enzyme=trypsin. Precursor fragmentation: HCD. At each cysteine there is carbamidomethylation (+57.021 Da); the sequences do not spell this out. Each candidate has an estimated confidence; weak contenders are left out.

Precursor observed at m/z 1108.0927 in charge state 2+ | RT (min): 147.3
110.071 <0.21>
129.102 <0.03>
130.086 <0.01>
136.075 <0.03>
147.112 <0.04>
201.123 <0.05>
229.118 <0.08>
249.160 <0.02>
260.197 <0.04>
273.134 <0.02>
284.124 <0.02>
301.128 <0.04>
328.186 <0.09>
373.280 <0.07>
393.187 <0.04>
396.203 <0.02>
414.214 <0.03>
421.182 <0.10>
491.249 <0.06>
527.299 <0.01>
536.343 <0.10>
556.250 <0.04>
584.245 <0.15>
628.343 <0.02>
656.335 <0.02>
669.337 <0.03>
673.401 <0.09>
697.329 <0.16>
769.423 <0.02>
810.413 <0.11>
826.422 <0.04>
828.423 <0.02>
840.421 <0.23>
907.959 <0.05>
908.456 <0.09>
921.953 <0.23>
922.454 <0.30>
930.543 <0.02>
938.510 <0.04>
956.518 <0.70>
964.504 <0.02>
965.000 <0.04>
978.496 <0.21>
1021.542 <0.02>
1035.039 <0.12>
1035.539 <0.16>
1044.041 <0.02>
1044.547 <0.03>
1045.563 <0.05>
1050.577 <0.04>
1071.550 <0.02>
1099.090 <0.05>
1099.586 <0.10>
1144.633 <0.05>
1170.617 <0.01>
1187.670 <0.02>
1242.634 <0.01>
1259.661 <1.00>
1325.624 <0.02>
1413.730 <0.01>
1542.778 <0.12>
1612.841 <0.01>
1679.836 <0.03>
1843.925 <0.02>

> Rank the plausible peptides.
DIVYIGLRDVDPGEHYILK
Assignment confidence: 99%
Alternative assignments: nothing close

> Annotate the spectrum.
y1 +K 147.112, y2 +L 260.197, y3 +I 373.280, y4 +Y 536.343, y5 +H 673.401, y8 +PGE 956.518, y9 +D 1071.550, y10 +V 1170.617, y18++ 1050.577, b2 +DI 229.118, b3 +V 328.186, b4 +Y 491.249, b8 930.543, b9 +D 1045.563, b10 +V 1144.633, b11 +D 1259.661, b13 +PG 1413.730, b14 +E 1542.778, b15 +H 1679.836, b15++ 840.421, b16++ +Y 921.953, b17++ +I 978.496, b18++ +L 1035.039, y1-H2O 129.102, y1-NH3 130.086, y8-H2O 938.510, b11-NH3 1242.634, a2 201.123, parent-H2O++ 1099.090, parent-NH3++ 1099.586, HY-CO internal 273.134, PGE internal 284.124, HY internal 301.128, HYI internal 414.214, PGEH internal 421.182, HYIL internal 527.299, PGEHY internal 584.245, PGEHYI internal 697.329, imm H 110.071, imm Y 136.075, b16++ iso1 922.454, b18++ iso1 1035.539

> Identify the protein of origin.
Arginase-1 (ARG1, P05089), residues 173 to 191.

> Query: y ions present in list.
y1, y2, y3, y4, y5, y8, y9, y10 and y18.

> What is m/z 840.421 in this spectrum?
The peak at m/z 840.421 is assigned to b15++, which represents the first 15 residues (DIVYIGLRDVDPGEH), charge 2+.

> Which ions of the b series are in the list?
b2, b3, b4, b8, b9, b10, b11, b13, b14, b15, b16, b17 and b18.